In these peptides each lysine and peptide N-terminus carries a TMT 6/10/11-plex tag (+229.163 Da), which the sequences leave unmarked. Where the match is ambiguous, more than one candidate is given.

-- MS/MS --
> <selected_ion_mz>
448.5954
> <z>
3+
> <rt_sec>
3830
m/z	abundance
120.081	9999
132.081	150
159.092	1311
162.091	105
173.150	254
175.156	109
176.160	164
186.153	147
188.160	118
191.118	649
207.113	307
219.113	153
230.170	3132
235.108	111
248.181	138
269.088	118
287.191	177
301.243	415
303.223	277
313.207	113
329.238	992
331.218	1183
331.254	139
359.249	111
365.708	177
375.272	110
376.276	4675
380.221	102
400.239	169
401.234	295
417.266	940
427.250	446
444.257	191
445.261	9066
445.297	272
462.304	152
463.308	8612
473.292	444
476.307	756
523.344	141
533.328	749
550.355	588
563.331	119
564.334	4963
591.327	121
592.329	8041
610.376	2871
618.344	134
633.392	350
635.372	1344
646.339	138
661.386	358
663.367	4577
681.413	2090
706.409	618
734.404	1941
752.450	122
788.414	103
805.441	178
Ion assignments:
376.276 y1 +K
463.308 y2 +S
610.376 y3 +F
681.413 y4 +A
752.450 y5 +A
331.218 b1 +T
445.261 b2 +N
592.329 b3 +F
663.367 b4 +A
734.404 b5 +A
359.249 y1-NH3
445.297 y2-H2O
427.250 b2-H2O
646.339 b4-NH3
303.223 a1
417.266 a2
564.334 a3
635.372 a4
706.409 a5
191.118 internal FA-CO
207.113 internal FS-CO
219.113 internal FA
235.108 internal FS
120.081 imm F
230.170 whole tag
ID: TNFAAFSK
ID confidence: confident
Mods: only the fixed ones; Explained intensity: 87%; Measured neutral mass: 1342.764 Da

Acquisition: Sampled organism(s): Drosophila melanogaster. Recorded for this sample: run type: fraction series; strain: w1118; material: thorax (skeletal muscle), male; mixed conditions: age 1 week and 8 weeks; fraction: 8. The digestion used trypsin. The mass spectrometer used was Orbitrap Fusion, with HCD as the fragmentation method.